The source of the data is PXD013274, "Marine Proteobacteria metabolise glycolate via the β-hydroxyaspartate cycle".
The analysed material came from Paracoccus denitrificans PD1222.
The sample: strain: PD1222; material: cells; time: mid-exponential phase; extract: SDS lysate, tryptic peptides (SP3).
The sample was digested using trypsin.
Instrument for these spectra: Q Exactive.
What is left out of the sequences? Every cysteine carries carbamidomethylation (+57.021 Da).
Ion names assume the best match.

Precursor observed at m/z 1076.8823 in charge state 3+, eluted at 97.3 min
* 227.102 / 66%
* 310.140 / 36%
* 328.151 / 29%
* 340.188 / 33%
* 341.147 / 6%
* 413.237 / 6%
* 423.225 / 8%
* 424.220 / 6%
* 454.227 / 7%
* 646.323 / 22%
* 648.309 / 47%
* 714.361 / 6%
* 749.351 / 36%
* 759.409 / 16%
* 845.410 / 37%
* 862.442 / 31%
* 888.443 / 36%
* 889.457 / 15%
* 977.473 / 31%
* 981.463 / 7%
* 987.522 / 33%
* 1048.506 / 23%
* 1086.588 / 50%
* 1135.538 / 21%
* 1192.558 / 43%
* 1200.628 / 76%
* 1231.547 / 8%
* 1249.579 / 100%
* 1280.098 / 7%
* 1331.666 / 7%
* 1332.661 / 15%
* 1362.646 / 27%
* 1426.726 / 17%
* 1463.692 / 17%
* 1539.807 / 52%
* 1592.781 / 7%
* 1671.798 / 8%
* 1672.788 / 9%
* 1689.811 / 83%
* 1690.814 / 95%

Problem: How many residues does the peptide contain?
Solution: It contains 31 residues.

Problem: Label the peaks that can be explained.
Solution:
| m/z | ion |
|---|---|
| 648.309 | y6+ |
| 749.351 | y7+ +T |
| 862.442 | y8+ +L |
| 977.473 | y9+ +D |
| 1048.506 | y10+ +A |
| 1135.538 | y11+ +S |
| 1192.558 | y12+ +G |
| 1249.579 | y13+ +G |
| 1362.646 | y14+ +I |
| 1463.692 | y15+ +T |
| 1689.811 | y17+ +PE |
| 845.410 | y17++ |
| 646.323 | b6+ |
| 759.409 | b7+ +L |
| 888.443 | b8+ +E |
| 987.522 | b9+ +V |
| 1086.588 | b10+ +V |
| 1200.628 | b11+ +N |
| 1426.726 | b13+ +PE |
| 1539.807 | b14+ +L |
| 1671.798 | y17-H2O+ |
| 1672.788 | y17-NH3+ |
| 1332.661 | y26-H2O++ |
| 227.102 | PE internal |
| 310.140 | PET-H2O internal |
| 328.151 | PET internal |
| 340.188 | PEL internal |
| 341.147 | NPE internal |
| 1690.814 | y17+ isotope |

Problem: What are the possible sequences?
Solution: KASEMVLEVVNPELPETIGGSADLTGSNNTR - probable, 90%